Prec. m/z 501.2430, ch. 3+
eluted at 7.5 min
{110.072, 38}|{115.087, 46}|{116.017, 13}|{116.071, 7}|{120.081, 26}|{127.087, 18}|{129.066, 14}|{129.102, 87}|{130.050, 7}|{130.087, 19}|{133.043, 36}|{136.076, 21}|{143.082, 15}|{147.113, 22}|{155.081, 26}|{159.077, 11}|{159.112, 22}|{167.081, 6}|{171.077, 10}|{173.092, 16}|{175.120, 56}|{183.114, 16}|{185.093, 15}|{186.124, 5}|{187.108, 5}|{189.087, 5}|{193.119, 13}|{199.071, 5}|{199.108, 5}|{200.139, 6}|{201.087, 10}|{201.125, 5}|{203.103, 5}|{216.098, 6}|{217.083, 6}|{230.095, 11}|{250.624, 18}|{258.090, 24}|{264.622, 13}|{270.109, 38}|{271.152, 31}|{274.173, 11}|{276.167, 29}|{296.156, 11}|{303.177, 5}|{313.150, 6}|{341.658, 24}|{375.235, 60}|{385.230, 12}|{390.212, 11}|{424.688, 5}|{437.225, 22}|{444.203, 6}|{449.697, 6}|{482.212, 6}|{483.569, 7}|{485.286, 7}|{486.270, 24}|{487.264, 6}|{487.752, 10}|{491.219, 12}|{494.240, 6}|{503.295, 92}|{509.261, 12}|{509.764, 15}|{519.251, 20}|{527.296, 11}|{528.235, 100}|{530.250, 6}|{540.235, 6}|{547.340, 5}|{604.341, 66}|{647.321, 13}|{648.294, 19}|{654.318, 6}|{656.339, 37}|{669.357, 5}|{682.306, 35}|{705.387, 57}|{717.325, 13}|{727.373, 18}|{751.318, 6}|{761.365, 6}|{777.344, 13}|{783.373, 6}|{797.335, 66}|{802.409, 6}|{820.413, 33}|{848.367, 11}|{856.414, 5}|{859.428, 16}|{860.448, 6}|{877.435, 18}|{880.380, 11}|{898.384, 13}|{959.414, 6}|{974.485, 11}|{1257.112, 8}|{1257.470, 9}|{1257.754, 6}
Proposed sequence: GGRPC[Carbamidomethyl]PGDTTQVTR
Confidence: 99%
Elemental formula: C59H100N22O22S
Theoretical neutral mass: 1500.7103 Da
Mass error: -2.1 ppm
Intensity explained: 55%
Protein match: Hemicentin-1 (HMCN1, Q96RW7)
Species: Homo sapiens
Measured neutral mass: 1500.707 Da
Fragment ions:
- 127.09: internal PG-CO
- 133.04: C(cam) immonium
- 155.08: internal PG
- 175.12: y1
- 183.11: internal VT-H2O
- 185.09: internal TT-H2O
- 189.09: internal DT-CO
- 199.07: internal DT-H2O
- 201.13: internal VT
- 203.10: internal TT
- 217.08: internal DT
- 230.10: internal PC[Carbamidomethyl]-CO
- 258.09: internal PC[Carbamidomethyl]
- 264.62: b5++
- 270.11: internal PGD
- 271.15: b3
- 276.17: y2
- 313.15: b6++
- 341.66: b7++
- 375.24: y3
- 449.70: b9++
- 485.29: y4-H2O
- 486.27: y4-NH3
- 487.75: y9++
- 491.22: b10-H2O++
- 503.30: y4
- 528.24: b5
- 604.34: y5
- 654.32: a7
- 682.31: b7
- 705.39: y6
- 797.34: b8
- 802.41: y7-H2O
- 820.41: y7
- 859.43: y8-H2O
- 877.44: y8
- 880.38: b9-H2O
- 898.38: b9
- 974.49: y9

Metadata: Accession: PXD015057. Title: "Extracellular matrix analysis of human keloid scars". Origin (species): Homo sapiens. The sample: material: dermis (de-epithelialized skin); extract: 0.5 M sodium chloride (loosely bound ECM fraction). Cleaved with trypsin. Instrument used: Q Exactive.